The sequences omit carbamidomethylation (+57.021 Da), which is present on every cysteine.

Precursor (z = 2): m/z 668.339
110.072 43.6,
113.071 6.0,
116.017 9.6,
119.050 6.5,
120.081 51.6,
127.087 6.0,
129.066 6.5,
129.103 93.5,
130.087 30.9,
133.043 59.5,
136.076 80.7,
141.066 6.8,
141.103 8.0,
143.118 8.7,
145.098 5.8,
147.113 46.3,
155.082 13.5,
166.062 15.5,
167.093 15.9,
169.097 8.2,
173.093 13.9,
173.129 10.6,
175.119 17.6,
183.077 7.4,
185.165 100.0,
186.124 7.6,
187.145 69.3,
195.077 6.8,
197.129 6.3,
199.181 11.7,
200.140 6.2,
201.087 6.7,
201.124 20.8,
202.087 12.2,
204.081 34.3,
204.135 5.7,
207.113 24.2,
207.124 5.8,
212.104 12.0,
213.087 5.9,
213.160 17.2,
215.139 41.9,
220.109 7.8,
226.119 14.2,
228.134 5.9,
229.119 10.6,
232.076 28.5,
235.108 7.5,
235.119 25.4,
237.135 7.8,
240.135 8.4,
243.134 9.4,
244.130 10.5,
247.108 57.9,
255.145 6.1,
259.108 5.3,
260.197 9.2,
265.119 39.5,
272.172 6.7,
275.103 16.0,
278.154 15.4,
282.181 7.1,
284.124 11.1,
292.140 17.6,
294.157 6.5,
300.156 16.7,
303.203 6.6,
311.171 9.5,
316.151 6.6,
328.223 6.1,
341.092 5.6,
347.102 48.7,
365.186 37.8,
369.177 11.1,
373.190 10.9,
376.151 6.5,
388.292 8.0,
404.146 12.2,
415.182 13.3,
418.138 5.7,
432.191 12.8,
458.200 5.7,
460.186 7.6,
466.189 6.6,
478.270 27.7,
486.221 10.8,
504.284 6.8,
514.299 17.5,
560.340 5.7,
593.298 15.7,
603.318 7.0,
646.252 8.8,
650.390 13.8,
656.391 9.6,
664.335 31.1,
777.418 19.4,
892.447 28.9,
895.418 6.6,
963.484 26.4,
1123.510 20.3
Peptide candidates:
* LVCADIADISMK (confident)
Modified residues: only the fixed ones
Elemental formula: C56H98N14O19S2
Bond coverage: 10 of 11
Protein: mRNA cap guanine-N(7) methyltransferase (Rnmt, Q9D0L8)
Protein positions: 212-223
Protein's organism: Mus musculus
Fragment ions: 129.103 -> y1-H2O | 130.087 -> y1-NH3 | 133.043 -> immonium C(cam) | 147.113 -> y1 | 185.165 -> a2 | 213.160 -> b2 | 278.154 -> y2 | 300.156 -> internal ADI | 316.151 -> internal DIS | 347.102 -> internal CAD | 365.186 -> y3 | 373.190 -> b3 | 415.182 -> internal DIAD | 460.186 -> internal CADI | 478.270 -> y4 | 593.298 -> y5 | 664.335 -> y6 | 777.418 -> y7 | 892.447 -> y8 | 963.484 -> y9 | 1123.510 -> y10

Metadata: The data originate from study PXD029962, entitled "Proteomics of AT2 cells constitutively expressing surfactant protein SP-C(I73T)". organism=Mus musculus. Conditions of this sample: strain: C57BL/6J; material: isolated lung alveolar type 2 cells; genotype: Sftpc I73T knock-in (I73T/CreERT). The proteins had been digested by trypsin. For these measurements the instrument was Q Exactive HF and fragmentation was done by HCD.